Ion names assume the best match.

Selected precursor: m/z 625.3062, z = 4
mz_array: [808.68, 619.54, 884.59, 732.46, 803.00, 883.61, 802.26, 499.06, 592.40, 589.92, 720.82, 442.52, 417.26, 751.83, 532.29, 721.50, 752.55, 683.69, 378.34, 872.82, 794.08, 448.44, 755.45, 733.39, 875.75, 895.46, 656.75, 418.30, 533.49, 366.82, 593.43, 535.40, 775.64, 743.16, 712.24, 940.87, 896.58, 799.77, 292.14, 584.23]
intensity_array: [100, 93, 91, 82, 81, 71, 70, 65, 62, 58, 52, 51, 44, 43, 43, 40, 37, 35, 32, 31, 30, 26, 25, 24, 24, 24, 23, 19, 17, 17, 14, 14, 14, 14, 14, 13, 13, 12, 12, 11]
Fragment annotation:
| m/z | ion |
|---|---|
| 417.26 | y3 +LER |
| 532.29 | y4 +D |
| 619.54 | y5 +S |
| 732.46 | y6 +L |
| 366.82 | y6(2+) |
| 895.46 | y7 +Y |
| 448.44 | y7(2+) |
| 751.83 | y13(2+) |
| 808.68 | y14(2+) +L |
| 872.82 | y15(2+) +Q |
| 592.40 | b3 +[TMTpro]-ASE |
| 755.45 | b4 +Y |
| 656.75 | b9(2+) |
| 720.82 | b11(2+) +AG |
| 802.26 | b12(2+) +Y |
| 940.87 | b14(2+) +YL |
| 593.43 | b3+i |
| 733.39 | y6+i |
| 896.58 | y7+i |
Likeliest peptide: [TMTpro]-ASEYQLNDSAGYYLSDLER 0.99
Modifications: a TMTpro tag on the N-terminus; Share of listed intensity explained: 52%; Protein match: Guanine nucleotide-binding protein G(t) subunit alpha-1 (Gnat1, P20612); Protein positions: 139-157; Protein's organism: Mus musculus

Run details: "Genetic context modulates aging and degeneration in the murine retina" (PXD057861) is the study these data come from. Sample species: Mus musculus. The sample: material: retina; mixed conditions: nine mouse strains at 4, 12 and 18 months, both sexes, plus pooled carrier channel. The peptides result from digestion with trypsin. Which instrument and fragmentation? Orbitrap Eclipse and CID. Fragment tolerance: 0.5 m/z.